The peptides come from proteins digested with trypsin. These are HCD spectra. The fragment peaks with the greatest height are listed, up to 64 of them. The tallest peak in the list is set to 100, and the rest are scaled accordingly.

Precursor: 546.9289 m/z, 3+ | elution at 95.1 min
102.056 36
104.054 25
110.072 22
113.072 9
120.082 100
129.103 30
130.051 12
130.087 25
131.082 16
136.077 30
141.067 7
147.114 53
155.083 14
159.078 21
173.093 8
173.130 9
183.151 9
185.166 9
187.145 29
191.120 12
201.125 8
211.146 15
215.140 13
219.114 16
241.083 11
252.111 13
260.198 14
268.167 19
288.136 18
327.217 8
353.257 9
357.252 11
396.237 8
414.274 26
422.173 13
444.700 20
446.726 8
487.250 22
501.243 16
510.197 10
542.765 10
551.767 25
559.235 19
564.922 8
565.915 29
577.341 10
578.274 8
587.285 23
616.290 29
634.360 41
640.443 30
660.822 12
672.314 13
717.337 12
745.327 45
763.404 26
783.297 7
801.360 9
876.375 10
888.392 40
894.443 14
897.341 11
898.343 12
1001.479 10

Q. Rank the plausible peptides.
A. RLGC(cam)EEMEGYGPLK (99%)

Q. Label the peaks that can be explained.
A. y1 +K = 147.114 | y2 +L = 260.198 | y3 +P = 357.252 | y4 +G = 414.274 | y5 +Y = 577.341 | y6 +G = 634.360 | y7 +E = 763.404 | y8 +M = 894.443 | b3 +RLG = 327.217 | b4 +C(cam) = 487.250 | b5 +E = 616.290 | b6 +E = 745.327 | b7 +M = 876.375 | y1-H2O = 129.103 | y1-NH3 = 130.087 | a6 = 717.337 | int(GPL) = 268.167 | imm. E = 102.056 | imm. M = 104.054 | imm. Y = 136.077